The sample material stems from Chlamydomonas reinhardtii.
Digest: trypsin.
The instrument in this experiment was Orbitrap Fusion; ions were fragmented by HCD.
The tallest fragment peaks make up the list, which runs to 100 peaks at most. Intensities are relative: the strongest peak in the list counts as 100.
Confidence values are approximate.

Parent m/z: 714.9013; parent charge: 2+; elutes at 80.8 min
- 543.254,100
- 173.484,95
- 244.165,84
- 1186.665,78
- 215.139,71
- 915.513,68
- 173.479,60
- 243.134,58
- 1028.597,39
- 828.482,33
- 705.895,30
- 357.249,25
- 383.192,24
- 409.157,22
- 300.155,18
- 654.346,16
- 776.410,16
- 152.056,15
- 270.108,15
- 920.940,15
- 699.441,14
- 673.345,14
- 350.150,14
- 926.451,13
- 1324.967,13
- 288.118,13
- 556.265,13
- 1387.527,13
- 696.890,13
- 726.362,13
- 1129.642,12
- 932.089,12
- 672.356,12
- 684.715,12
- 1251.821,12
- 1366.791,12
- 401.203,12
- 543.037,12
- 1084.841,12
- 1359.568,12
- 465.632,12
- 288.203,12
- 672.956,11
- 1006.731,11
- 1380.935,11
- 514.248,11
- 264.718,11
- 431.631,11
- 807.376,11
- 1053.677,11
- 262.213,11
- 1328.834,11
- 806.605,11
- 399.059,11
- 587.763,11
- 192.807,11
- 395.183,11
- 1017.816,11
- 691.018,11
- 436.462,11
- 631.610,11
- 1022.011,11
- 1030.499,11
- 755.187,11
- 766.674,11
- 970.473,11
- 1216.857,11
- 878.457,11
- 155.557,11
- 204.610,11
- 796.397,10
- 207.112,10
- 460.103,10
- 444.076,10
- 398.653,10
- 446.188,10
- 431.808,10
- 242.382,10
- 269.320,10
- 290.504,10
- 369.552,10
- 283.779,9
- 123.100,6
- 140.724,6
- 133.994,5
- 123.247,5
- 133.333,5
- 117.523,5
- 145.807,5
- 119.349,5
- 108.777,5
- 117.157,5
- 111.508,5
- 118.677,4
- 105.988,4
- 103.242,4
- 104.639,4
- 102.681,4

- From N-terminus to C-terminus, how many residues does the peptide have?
  13 amino acid residues.

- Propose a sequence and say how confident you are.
  1. LEGTISEQTLLPK	99%

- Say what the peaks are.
  215.139  a2
243.134  b2
244.165  y2
270.108  int EGT-H2O
288.118  int EGT
300.155  b3
357.249  y3
383.192  b4-H2O
401.203  b4
446.188  int SEQT
699.441  y6
705.895  precursor-H2O 2+
828.482  y7
915.513  y8
1028.597  y9
1129.642  y10
1186.665  y11

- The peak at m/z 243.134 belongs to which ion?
  m/z 243.134 represents b2, namely the first 2 residues (LE), charge 1+.

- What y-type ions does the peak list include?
  y2, y3, y6, y7, y8, y9, y10 and y11.